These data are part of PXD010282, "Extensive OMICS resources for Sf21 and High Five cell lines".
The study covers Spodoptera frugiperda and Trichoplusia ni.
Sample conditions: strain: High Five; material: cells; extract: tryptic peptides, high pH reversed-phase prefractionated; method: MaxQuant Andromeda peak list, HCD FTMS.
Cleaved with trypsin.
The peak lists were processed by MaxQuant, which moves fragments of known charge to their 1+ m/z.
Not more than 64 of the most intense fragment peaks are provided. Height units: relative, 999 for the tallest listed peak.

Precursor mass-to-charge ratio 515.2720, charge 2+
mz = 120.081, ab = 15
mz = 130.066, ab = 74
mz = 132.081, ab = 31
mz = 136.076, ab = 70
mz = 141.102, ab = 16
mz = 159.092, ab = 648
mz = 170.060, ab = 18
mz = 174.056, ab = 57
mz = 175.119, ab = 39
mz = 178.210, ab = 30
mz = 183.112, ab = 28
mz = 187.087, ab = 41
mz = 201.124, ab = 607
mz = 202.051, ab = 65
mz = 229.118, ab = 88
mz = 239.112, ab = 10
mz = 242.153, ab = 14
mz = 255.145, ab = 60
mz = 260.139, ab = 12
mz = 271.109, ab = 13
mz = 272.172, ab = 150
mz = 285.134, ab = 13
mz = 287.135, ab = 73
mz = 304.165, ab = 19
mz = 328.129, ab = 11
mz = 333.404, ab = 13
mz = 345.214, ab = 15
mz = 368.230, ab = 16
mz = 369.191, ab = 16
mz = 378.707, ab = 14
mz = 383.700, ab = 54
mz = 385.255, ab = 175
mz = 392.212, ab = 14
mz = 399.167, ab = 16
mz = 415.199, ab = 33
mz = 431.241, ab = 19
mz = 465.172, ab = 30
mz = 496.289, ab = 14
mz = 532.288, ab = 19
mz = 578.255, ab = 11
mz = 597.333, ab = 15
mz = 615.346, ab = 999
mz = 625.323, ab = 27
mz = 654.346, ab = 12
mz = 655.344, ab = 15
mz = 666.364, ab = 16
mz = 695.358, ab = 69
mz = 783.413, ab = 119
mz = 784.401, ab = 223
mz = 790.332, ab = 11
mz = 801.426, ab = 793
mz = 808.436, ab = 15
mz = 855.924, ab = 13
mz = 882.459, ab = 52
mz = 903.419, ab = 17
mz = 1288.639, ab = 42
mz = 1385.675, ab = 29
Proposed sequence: DLWTELPR [secure]
PTMs: none; Elemental formula: C47H72N12O14; Calculated monoisotopic mass: 1028.5291 Da; Precursor error: +0.3 ppm; Matched intensity: 78%; Bonds covered: 5 of 7; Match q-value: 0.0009; From protein: Proteasome-associated protein ECM29 homolog (LOC113495072, A0A7E5VME0); Measured neutral mass: 1028.529 Da; Stretches of unproven order: D1-L2, T4-E5
Annotation:
175.119,y1 +R
272.172,y2 +P
385.255,y3 +L
615.346,y5 +TE
801.426,y6 +W
229.118,b2 +DL
415.199,b3 +W
255.145,y2-NH3
368.230,y3-NH3
496.289,y4-H2O
597.333,y5-H2O
783.413,y6-H2O
784.401,y6-NH3
392.212,y6-H2O²⁺
201.124,a2
159.092,imm W